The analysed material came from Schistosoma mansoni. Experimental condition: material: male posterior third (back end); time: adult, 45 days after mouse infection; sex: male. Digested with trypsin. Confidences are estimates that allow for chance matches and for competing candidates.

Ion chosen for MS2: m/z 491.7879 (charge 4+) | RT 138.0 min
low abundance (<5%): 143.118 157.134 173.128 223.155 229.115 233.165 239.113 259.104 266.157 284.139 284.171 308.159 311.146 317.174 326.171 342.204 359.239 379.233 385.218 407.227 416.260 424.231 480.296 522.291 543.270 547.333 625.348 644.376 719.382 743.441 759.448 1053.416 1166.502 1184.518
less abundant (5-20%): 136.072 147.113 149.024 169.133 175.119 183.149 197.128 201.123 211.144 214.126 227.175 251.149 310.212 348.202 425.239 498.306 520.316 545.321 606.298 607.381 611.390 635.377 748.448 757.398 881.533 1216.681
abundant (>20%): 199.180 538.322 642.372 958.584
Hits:
1. LPVIDPISGNPLHILTHK | 98%
Modified residues: none; Mass error: -1.5 ppm; Intensity explained: 34%; Cleavages seen: 11 of 17; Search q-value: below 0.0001; Order taken from the database: L1-P2, I4-D5, I7-N10, P11-L12
Assigned peaks: 147.113 -> y1; 284.171 -> y2; 385.218 -> y3; 498.306 -> y4; 611.390 -> y5; 958.584 -> y8; 211.144 -> b2; 310.212 -> b3; 538.322 -> b5; 635.377 -> b6; 1216.681 -> b12; 480.296 -> y4-H2O; 520.316 -> b5-H2O; 183.149 -> a2; 607.381 -> a6; 259.104 -> internal SGN; 326.171 -> internal IDP; 348.202 -> internal PLH; 425.239 -> internal PVID; 522.291 -> internal PVIDP